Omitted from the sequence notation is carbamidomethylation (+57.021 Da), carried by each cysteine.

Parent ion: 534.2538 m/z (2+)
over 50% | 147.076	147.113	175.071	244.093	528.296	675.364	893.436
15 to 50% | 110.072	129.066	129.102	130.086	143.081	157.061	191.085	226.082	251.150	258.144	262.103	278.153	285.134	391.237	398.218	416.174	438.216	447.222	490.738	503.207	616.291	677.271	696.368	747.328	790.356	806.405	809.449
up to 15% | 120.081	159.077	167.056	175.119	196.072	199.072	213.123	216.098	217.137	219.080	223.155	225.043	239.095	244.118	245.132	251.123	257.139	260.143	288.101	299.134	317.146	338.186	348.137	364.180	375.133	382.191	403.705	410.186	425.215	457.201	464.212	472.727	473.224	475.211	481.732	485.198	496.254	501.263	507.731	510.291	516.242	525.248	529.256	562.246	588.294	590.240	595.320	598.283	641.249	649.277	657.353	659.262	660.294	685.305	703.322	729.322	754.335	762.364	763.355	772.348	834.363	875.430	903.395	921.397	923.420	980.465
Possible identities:
#1 SSSMFHIMK [secure, 99%]
Modified residues: none; Intensity explained: 75%; Cleavages seen: 8 of 8; Protein: Aromatase (CYP19A1, P11511); Taxon: Homo sapiens; Precursor neutral mass: 1066.493 Da; Residues the ladder does not order: none
Marked peaks:
147.113,y1
278.153,y2
391.237,y3
528.296,y4
675.364,y5
338.186,y5++
806.405,y6
403.705,y6++
893.436,y7
447.222,y7++
980.465,y8
490.738,y8++
175.071,b2
262.103,b3
677.271,b6
790.356,b7
921.397,b8
129.102,y1-H2O
130.086,y1-NH3
260.143,y2-H2O
875.430,y7-H2O
438.216,y7-H2O++
481.732,y8-H2O++
157.061,b2-H2O
244.093,b3-H2O
375.133,b4-H2O
659.262,b6-H2O
772.348,b7-H2O
147.076,a2
649.277,a6
762.364,a7
525.248,precursor-H2O++
191.085,internal-SM-CO
217.137,internal-IM-CO
219.080,internal-SM
223.155,internal-HI-CO
245.132,internal-IM
251.150,internal-HI
257.139,internal-FH-CO
285.134,internal-FH
382.191,internal-HIM
398.218,internal-FHI
416.174,internal-MFH
503.207,internal-SMFH
529.256,internal-MFHI
110.072,imm H
120.081,imm F

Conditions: Species of origin: Homo sapiens. The proteins underwent trypsin digestion. Fragmented by HCD.